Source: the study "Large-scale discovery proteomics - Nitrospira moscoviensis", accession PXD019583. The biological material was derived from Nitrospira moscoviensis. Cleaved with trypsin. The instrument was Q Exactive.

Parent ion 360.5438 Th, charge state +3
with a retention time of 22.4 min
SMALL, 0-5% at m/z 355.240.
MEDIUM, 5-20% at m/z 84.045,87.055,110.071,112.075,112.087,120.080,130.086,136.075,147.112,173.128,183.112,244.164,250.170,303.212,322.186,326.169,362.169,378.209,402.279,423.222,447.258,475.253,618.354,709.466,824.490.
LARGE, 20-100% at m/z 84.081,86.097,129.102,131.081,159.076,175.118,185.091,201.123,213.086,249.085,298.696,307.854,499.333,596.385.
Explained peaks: 84.08 imm K-NH3, 86.10 imm L/I, 112.09 imm R-NH3, 131.08 a2, 159.08 b2, 175.12 y1, 185.09 int. PD-CO, 213.09 int. PD, 250.17 y4++, 298.70 y5++, 303.21 y2, 307.85 y8+++, 326.17 int. PDL, 355.24 y6++, 402.28 y3, 423.22 int. PDLP, 499.33 y4, 596.39 y5, 709.47 y6, 824.49 y7
Putative peptide: SAPDLPPVKR
Estimated probability: 0.99
Modified residues: none
Chemical formula: C48H82N14O14
Calculated mass: 1078.6135 Da
Precursor mass error: -3.6 ppm
Protein's organism: Nitrospira moscoviensis
Precursor neutral mass: 1078.610 Da
Order not shown by the fragments: S1-A2